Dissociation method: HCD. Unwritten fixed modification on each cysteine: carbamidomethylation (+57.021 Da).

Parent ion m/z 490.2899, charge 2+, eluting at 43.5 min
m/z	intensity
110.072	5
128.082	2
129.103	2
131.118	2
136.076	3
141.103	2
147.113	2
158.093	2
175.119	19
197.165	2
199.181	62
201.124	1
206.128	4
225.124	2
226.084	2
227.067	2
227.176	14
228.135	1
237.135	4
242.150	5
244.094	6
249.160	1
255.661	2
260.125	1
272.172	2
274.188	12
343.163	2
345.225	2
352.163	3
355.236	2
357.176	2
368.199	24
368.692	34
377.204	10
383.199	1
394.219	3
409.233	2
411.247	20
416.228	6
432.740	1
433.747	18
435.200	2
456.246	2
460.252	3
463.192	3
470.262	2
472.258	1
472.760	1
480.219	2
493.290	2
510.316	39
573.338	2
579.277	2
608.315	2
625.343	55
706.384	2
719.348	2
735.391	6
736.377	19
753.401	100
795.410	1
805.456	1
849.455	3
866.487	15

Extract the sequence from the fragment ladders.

Given a precursor m/z of 490.2899 and a charge of 2+, the neutral mass equals 978.565 Da.

Start at 19.018 (water plus a proton) and follow the y series from the C-terminus:
y1 175.119: +156.101 = R
y2 274.188: +99.069 = V
y3 411.247: +137.059 = H
y4 510.316: +99.069 = V
y5 625.343: +115.027 = D
y6 753.401: +128.058 = Q
y7 866.487: +113.086 = L/I
MH+ - last y ion: 113.09 = L/I

Reading the b ions from the N-terminus, with a proton (1.007) as the start:
b2 227.176: +226.169 = maybe L/I + L/I
b3 355.236: +128.060 = Q
b4 470.262: +115.026 = D
b6 706.384: +236.122 = a gap, perhaps H + V
b7 805.456: +99.072 = V
Beyond the last b ion, up to the whole peptide (MH+, less water): 156.11 = R

Calculated mass 978.561 Da; matched peptide LLQDVHVR. Caveat: nothing in these steps tells L from I.

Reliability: 0.99
Assignments: 110.072 [imm. H] | 158.093 [y1-NH3] | 175.119 [y1] | 199.181 [a2] | 227.176 [b2] | 237.135 [int. VH] | 242.150 [int. LQ] | 244.094 [int. QD] | 255.661 [y4^2+] | 274.188 [y2] | 343.163 [int. QDV] | 352.163 [int. DVH] | 355.236 [b3] | 357.176 [int. LQD] | 368.199 [y6-H2O^2+] | 368.692 [y6-NH3^2+] | 377.204 [y6^2+] | 394.219 [y3-NH3] | 411.247 [y3] | 433.747 [y7^2+] | 456.246 [int. LQDV] | 470.262 [b4] | 480.219 [int. QDVH] | 493.290 [y4-NH3] | 510.316 [y4] | 608.315 [y5-NH3] | 625.343 [y5] | 706.384 [b6] | 735.391 [y6-H2O] | 736.377 [y6-NH3] | 753.401 [y6] | 805.456 [b7] | 849.455 [y7-NH3] | 866.487 [y7]